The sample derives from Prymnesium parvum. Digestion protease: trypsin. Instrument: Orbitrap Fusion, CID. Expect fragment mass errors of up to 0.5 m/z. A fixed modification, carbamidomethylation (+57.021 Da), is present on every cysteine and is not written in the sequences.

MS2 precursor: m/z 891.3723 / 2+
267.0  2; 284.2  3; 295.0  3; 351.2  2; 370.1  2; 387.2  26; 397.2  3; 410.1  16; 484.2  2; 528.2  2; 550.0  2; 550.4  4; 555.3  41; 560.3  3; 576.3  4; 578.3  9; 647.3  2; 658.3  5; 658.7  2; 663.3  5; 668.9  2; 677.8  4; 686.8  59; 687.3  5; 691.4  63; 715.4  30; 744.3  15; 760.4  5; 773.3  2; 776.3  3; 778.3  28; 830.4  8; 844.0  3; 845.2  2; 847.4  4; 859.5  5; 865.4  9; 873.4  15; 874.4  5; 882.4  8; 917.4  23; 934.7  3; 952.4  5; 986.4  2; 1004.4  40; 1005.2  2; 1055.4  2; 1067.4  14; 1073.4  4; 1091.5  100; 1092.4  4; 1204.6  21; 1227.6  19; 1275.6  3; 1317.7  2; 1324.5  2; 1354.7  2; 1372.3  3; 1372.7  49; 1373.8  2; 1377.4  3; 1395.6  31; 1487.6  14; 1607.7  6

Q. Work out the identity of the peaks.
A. 387.2 -> y_3 | 555.3 -> y_5 | 715.4 -> y_6 | 830.4 -> y_7 | 917.4 -> y_8 | 1004.4 -> y_9 | 1091.5 -> y_10 | 1204.6 -> y_11 | 1275.6 -> y_12 | 1372.7 -> y_13 | 686.8 -> y_13^2 | 1487.6 -> y_14 | 744.3 -> y_14^2 | 295.0 -> b_2 | 410.1 -> b_3 | 578.3 -> b_5 | 691.4 -> b_6 | 778.3 -> b_7 | 865.4 -> b_8 | 952.4 -> b_9 | 1067.4 -> b_10 | 1227.6 -> b_11 | 1324.5 -> b_12 | 1395.6 -> b_13 | 1607.7 -> b_15 | 370.1 -> y_3-17 | 986.4 -> y_9-18 | 1073.4 -> y_10-18 | 1354.7 -> y_13-18 | 560.3 -> b_5-18 | 760.4 -> b_7-18 | 847.4 -> b_8-18 | 550.4 -> a_5 | 663.3 -> a_6 | 882.4 -> parent-18^2 | 1005.2 -> y_9+i | 1092.4 -> y_10+i | 1373.8 -> y_13+i

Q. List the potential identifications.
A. MYDPALSSSDCPAPDR
Reliability: 0.99

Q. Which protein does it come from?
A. Uncharacterized protein (AB1Y20_002388, A0AB34J8X6), residues 231 to 246.

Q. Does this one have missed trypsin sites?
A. There are none.

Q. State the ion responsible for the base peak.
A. m/z 1091.5: y_10, the last 10 residues (SSSDCPAPDR), charge 1+.